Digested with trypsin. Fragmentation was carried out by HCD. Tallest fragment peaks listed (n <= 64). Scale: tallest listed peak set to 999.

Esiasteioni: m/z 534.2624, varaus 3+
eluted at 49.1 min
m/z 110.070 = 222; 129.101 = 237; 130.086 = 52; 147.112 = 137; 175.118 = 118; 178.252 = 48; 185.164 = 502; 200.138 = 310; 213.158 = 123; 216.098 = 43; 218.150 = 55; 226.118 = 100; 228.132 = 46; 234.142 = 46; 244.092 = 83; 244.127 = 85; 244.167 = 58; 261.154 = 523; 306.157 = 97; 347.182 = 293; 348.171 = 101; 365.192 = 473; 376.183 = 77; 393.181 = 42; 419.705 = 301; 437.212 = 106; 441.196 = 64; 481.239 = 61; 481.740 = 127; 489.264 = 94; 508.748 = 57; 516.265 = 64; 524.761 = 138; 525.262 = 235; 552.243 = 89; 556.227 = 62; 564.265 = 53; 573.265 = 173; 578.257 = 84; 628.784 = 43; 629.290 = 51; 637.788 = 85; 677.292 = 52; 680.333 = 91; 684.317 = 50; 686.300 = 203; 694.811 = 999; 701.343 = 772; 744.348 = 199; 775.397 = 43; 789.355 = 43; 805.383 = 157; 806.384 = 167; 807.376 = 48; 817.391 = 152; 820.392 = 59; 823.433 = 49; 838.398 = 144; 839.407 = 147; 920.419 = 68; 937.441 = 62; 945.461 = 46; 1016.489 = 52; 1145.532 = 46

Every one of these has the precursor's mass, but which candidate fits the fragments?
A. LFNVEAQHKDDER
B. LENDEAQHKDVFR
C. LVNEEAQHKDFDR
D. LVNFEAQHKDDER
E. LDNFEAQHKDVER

C: LVNEEAQHKDFDR.

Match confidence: near certain
Ion assignments: 694.811 (y(11)(2+)), 185.164 (a(2)), 110.070 (imm(H)), 686.300 (y(11)-NH3(2+)), 744.348 (y(12)(2+)), 573.265 (y(9)(2+)), 817.391 (y(6)), 213.158 (b(2)), 175.118 (y(1)), 437.212 (y(3)), 680.333 (y(5)), 552.243 (y(4)), 637.788 (y(10)(2+)), 516.265 (b(9)-H2O(2+)), 508.748 (y(8)(2+)), 564.265 (y(9)-H2O(2+)), 1016.489 (y(8)), 629.290 (y(10)-H2O(2+) M+1), 1145.532 (y(9)), 945.461 (y(7)), 628.784 (y(10)-H2O(2+))
Looks chimeric with: NLHPDIDNK, 2+, precursor 533.27. Ions: 147.112 (y(1)), 228.132 (b(2)), 261.154 (y(2)), 365.192 (b(3)), 376.183 (y(3)), 489.264 (y(4)), 701.343 (y(6)), 805.383 (b(7)), 838.398 (y(7))